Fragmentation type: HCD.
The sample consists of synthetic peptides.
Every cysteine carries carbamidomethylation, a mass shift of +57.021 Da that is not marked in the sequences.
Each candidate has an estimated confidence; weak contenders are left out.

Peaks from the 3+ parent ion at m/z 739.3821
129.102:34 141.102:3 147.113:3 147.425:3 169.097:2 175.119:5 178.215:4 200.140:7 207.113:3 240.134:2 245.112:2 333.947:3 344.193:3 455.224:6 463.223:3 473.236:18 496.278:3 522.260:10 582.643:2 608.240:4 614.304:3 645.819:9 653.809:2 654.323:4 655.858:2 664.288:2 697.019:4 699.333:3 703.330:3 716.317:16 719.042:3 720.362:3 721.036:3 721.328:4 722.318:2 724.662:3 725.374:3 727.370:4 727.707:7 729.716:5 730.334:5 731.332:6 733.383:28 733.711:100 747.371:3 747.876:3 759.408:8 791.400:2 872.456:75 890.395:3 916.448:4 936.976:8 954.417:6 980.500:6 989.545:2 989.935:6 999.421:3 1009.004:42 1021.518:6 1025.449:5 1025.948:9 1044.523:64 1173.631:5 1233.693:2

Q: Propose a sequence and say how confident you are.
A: KAGSEPETSRPSPLGSYSPIR - very high

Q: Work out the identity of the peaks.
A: 175.119 = y1, 200.140 = b2, 240.134 = b3-NH3, 344.193 = b4, 455.224 = b5-H2O, 473.236 = b5, 522.260 = b10²⁺, 614.304 = b12²⁺, 654.323 = b13-NH3²⁺, 699.333 = b7, 733.383 = parent-H2O³⁺, 733.711 = parent-NH3³⁺, 747.876 = b15²⁺, 759.408 = y14²⁺, 791.400 = b16²⁺, 872.456 = y16²⁺, 916.448 = b18²⁺, 936.976 = y17²⁺, 980.500 = y18²⁺, 989.545 = y9, 1009.004 = y19²⁺, 1021.518 = b20²⁺, 1044.523 = y20²⁺, 1173.631 = y11